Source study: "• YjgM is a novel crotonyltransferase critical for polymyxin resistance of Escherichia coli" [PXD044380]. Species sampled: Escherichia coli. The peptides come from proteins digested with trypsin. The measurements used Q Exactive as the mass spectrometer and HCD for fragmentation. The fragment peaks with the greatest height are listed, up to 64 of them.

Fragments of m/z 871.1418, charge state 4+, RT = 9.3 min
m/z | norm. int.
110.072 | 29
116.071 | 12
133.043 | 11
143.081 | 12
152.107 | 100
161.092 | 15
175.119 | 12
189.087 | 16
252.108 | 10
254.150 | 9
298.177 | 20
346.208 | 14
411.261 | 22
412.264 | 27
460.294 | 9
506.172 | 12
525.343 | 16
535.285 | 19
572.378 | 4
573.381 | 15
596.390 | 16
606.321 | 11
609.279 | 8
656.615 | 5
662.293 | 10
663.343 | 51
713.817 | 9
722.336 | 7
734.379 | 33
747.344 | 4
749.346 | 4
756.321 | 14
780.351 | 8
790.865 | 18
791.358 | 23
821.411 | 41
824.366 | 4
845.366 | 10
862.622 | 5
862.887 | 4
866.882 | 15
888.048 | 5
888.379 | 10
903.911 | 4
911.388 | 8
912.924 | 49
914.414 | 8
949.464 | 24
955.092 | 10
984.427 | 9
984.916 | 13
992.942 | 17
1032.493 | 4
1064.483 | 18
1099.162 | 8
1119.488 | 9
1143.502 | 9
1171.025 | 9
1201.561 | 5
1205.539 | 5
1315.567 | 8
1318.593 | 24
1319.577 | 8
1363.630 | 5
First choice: STSDDIHNTTATGK[Crotonyl]C[Carbamidomethyl]PFHQGGHDQSAGAGTTTR (prob. 99%)
Calculated mass: 3480.5349 Da | Precursor mass error: +0.9 ppm | Intensity explained: 54% | Backbone bonds with an ion: 20 of 32 | Protein match: Catalase-peroxidase 1 (katG1, Q7A978) | Residues: 2-34 | Taxon: Escherichia coli | Residues the ladder does not order: S1-T2, S3-D5, N8-T10, G13-K14, P16-F17, Q19-G21, G29-T32
Matched peaks: y7 663.34 | y18^2+ 912.92 | y9 821.41 | y8 734.38 | immonium H 110.07 | y10 949.46 | y5 535.29 | y16^2+ 790.87 | y11 1064.48 | y19^2+ 992.94 | b2 189.09 | a2 161.09 | prec-NH3^4+ 866.88 | b7 756.32 | b5 506.17 | y1 175.12 | immonium C(cam) 133.04 | y6 606.32 | int. HN 252.11 | y19^3+ 662.29 | y27^3+ 955.09 | y21^2+ 1119.49 | y19-NH3^2+ 984.43 | y15-NH3^2+ 713.82 | int. GK[Crotonyl] 254.15 | b11 1143.50 | y22^3+ 780.35 | y15^2+ 722.34 | y26^2+ 1363.63 | y12 1201.56 | y23^2+ 1205.54 | b14^2+ 749.35 | y18-H2O^2+ 903.91